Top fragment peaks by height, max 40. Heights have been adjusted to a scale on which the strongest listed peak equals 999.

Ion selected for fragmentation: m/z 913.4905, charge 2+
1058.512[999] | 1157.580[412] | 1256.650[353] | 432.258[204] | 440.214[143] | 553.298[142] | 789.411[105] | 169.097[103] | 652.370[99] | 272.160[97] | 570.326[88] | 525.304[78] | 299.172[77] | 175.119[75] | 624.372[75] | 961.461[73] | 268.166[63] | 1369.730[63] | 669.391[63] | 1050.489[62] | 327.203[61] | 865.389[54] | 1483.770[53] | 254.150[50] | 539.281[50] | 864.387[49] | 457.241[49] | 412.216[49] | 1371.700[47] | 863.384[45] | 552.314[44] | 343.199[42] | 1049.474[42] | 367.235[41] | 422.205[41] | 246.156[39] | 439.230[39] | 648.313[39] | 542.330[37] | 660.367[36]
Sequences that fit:
- TGLANLVVPGDELDSAVR (prob. 99%)
Mods: none
Formula: C78H132N22O28
Calculated mass: 1824.9581 Da
Precursor mass error: +4.5 ppm
Order taken from the database: T1-L3, G10-D11, L13-D14, S15-V17
Labelled peaks: 175.119 y1, 254.150 b3-H2O, 272.160 b3, 299.172 LAN internal, 327.203 NLV internal, 343.199 b4, 432.258 y4, 439.230 b5-H2O, 440.214 b5-NH3, 457.241 b5, 542.330 a6, 552.314 b6-H2O, 553.298 b6-NH3, 570.326 b6, 652.370 b7-NH3, 660.367 y6, 669.391 b7, 789.411 y7, 961.461 y9, 1058.512 y10, 1157.580 y11, 1256.650 y12, 1369.730 y13, 1483.770 y14

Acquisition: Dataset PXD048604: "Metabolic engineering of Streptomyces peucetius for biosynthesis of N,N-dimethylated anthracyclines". Sample from Streptomyces peucetius subsp. caesius. The protease used was trypsin. MS/MS on Q Exactive HF, fragmentation by HCD.